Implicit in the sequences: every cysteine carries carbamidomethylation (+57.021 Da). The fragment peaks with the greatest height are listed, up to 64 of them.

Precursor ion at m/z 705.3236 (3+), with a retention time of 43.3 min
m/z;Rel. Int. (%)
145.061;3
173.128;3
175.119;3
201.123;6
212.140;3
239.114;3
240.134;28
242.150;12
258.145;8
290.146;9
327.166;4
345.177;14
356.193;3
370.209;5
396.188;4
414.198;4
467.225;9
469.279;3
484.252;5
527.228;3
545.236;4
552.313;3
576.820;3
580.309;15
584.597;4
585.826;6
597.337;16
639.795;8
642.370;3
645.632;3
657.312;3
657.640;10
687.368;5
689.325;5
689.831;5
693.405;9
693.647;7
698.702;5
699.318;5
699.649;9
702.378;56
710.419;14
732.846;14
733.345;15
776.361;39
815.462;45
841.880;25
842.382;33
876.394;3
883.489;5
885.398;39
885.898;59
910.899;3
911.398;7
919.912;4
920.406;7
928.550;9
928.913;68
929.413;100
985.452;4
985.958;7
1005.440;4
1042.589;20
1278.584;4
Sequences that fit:
1. GSISSMSSVSSVLDEKDDDR (99%)
Modifications: none
Calculated mass: 2112.9481 Da
Matched intensity: 63%
Protein: Rabenosyn-5 (RBSN, Q9H1K0)
Residues: 229-248
Protein's organism: Homo sapiens
Measured neutral mass: 2112.949 Da
Residues the ladder does not order: G1-S2, S10-V12, L13-D18
Annotation: b2 = 145.061 | y1 = 175.119 | b3-H2O = 240.134 | b3 = 258.145 | y2 = 290.146 | b4-H2O = 327.166 | b4 = 345.177 | b5-H2O = 414.198 | b6-H2O = 545.236 | y11 2+ = 639.795 | y12 2+ = 689.325 | y12 2+ M+1 = 689.831 | precursor-H2O 3+ = 699.318 | precursor-NH3 3+ = 699.649 | y13 2+ = 732.846 | y13 2+ M+1 = 733.345 | y14 2+ = 776.361 | y15 2+ = 841.880 | y15 2+ M+1 = 842.382 | y16-H2O 2+ = 876.394 | y16 2+ = 885.398 | y16 2+ M+1 = 885.898 | y17-H2O 2+ = 919.912 | y17-NH3 2+ = 920.406 | y17 2+ = 928.913 | y17 2+ M+1 = 929.413 | y18 2+ = 985.452 | y18 2+ M+1 = 985.958 | y8 = 1005.440 | y11 = 1278.584

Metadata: Sampled organism(s): Homo sapiens. The digest was prepared with trypsin. Fragmentation was carried out by HCD.